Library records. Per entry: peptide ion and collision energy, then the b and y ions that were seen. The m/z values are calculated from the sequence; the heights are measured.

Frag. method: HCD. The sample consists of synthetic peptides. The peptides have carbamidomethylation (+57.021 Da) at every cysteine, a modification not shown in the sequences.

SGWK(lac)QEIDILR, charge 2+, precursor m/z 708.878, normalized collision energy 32
-----
145.061  2 b2+
175.119  59 y1+
288.203  21 y2+
315.203  1 y5++
331.140  18 b3+
401.287  25 y3+
451.224  1 b7++
516.314  39 y4+
531.256  27 b4+
543.811  22 y8++
629.398  30 y5+
636.851  6 y9++
659.315  1 b5+
665.362  7 y10++
758.441  54 y6+
788.357  7 b6+
886.499  100 y7+
901.441  1 b7+
1086.615  64 y8+
1129.552  3 b9+
1272.695  4 y9+
-----

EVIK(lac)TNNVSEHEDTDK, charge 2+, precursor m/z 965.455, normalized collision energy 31
-----
147.113  17 y1+
229.118  100 b2+
262.140  13 y2+
342.202  8 b3+
363.187  20 y3+
478.214  14 y4+
542.318  14 b4+
607.257  12 y5+
643.366  2 b5+
644.276  1 y11++
694.800  2 y12++
744.316  28 y6+
757.409  3 b6+
794.858  5 y13++
834.889  1 b14++
851.400  7 y14++
871.452  1 b7+
873.358  6 y7+
960.391  41 y8+
1059.459  16 y9+
1173.502  11 y10+
1186.595  2 b10+
1287.545  29 y11+
1323.654  1 b11+
1388.592  39 y12+
1567.724  1 b13+
1588.708  16 y13+
-----

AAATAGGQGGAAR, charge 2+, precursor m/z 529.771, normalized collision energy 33
-----
143.081  1 b2+
175.119  32 y1+
214.119  1 b3+
246.156  8 y2+
315.166  12 b4+
317.193  6 y3+
386.203  1 b5+
431.236  18 y5+
500.246  2 b7+
559.295  100 y6+
616.316  11 y7+
-----

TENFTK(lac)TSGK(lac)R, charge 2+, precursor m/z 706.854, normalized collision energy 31
-----
175.119  66 y1+
231.098  57 b2+
345.140  61 b3+
375.235  5 y2+
410.730  2 y6++
432.257  19 y3+
491.230  5 b8++
519.289  38 y4+
534.788  7 y8++
593.257  23 b5+
620.336  77 y5+
793.373  3 b6+
820.452  53 y6+
894.420  7 b7+
921.500  100 y7+
981.452  1 b8+
1038.474  1 b9+
1068.568  26 y8+
1182.611  34 y9+
1311.654  1 y10+
-----

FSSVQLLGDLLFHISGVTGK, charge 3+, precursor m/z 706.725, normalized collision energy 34
-----
147.113  43 y1+
204.134  47 y2+
235.108  37 b2+
305.182  64 y3+
322.140  16 b3+
399.727  19 y8++
461.272  29 y5+
548.304  60 y6+
586.345  17 y11++
661.388  51 y7+
672.370  55 y13++
728.912  54 y14++
798.447  95 y8+
942.533  37 y18++
945.515  100 y9+
1058.599  37 y10+
1171.683  17 y11+
1343.732  64 y13+
1456.816  33 y14+
-----

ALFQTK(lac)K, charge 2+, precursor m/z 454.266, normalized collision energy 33
-----
147.113  19 y1+
185.128  42 b2+
332.197  2 b3+
347.229  56 y2+
362.205  8 y5++
418.747  2 y6++
448.277  80 y3+
460.255  2 b4+
576.335  40 y4+
723.404  100 y5+
836.488  5 y6+
-----

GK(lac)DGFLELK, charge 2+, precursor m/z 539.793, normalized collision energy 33
-----
147.113  22 y1+
258.145  32 b2+
260.197  33 y2+
373.172  11 b3+
389.239  15 y3+
411.224  1 y7++
430.193  2 b4+
502.324  13 y4+
511.282  5 y8++
577.262  1 b5+
649.392  5 y5+
690.346  1 b6+
706.413  37 y6+
821.440  100 y7+
-----

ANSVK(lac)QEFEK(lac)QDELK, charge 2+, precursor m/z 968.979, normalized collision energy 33
-----
147.113  29 y1+
186.087  56 b2+
260.197  26 y2+
273.119  98 b3+
372.188  13 b4+
389.239  22 y3+
504.266  50 y4+
572.304  14 b5+
632.325  33 y5+
683.330  5 y10++
783.388  11 y11++
829.405  8 b7+
832.441  78 y6+
961.484  50 y7+
1108.552  80 y8+
1237.595  100 y9+
1365.653  69 y10+
1548.718  7 b12+
1565.769  69 y11+
-----

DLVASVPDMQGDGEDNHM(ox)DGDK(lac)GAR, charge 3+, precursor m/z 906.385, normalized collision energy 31
-----
175.119  19 y1+
229.118  100 b2+
246.156  5 y2+
252.150  1 y4++
303.178  9 y3+
328.187  59 b3+
338.175  2 y6++
399.224  22 b4+
486.256  17 b5+
503.294  49 y4+
675.342  16 y6+
745.302  11 y13++
790.369  8 y7+
831.326  5 y15++
895.356  5 y16++
937.404  7 y8+
960.876  11 y17++
1018.389  4 y18++
1066.916  98 y19++
1074.463  5 y9+
1107.931  1 b21++
1113.525  1 b11+
1116.450  12 y20++
1159.966  10 y21++
1188.506  10 y10+
1195.485  8 y22++
1303.533  2 y11+
1414.615  1 b14+
1489.597  8 y13+
1604.624  2 y14+
1643.685  1 b16+
1661.646  1 y15+
1789.704  1 y16+
-----

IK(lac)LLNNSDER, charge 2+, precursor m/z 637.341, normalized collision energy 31
-----
175.119  46 y1+
304.162  42 y2+
314.207  100 b2+
419.188  4 y3+
427.292  22 b3+
506.221  8 y4+
550.285  3 b9++
580.799  2 y9++
654.419  1 b5+
734.306  31 y6+
847.390  30 y7+
960.474  60 y8+
970.520  2 b8+
1160.591  7 y9+
-----

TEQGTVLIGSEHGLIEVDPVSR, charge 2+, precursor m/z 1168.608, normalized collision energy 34
-----
175.119  12 y1+
231.098  5 b2+
359.156  4 b3+
416.178  2 b4+
458.272  100 y4+
517.225  3 b5+
573.299  4 y5+
616.294  3 b6+
672.367  4 y6+
747.881  3 y14++
801.410  8 y7+
860.965  4 y16++
914.494  5 y8+
1084.600  11 y10+
1221.659  14 y11+
1422.722  4 b14+
1437.733  7 y13+
1494.755  39 y14+
1607.839  16 y15+
1664.849  3 b16+
1720.923  11 y16+
1878.944  7 b18+
-----

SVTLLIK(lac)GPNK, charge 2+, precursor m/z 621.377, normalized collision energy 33
-----
147.113  4 y1+
187.108  45 b2+
261.156  4 y2+
288.155  43 b3+
358.208  27 y3+
364.719  1 y6++
401.239  17 b4+
415.230  100 y4+
421.261  4 y7++
477.803  1 y8++
514.324  8 b5+
615.346  85 y5+
627.408  1 b6+
728.430  97 y6+
827.524  1 b7+
841.514  100 y7+
954.598  33 y8+
1055.646  63 y9+
-----

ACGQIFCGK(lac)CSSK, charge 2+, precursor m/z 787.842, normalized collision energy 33
-----
147.113  20 y1+
234.145  19 y2+
289.096  100 b3+
321.177  18 y3+
738.345  18 y6+
-----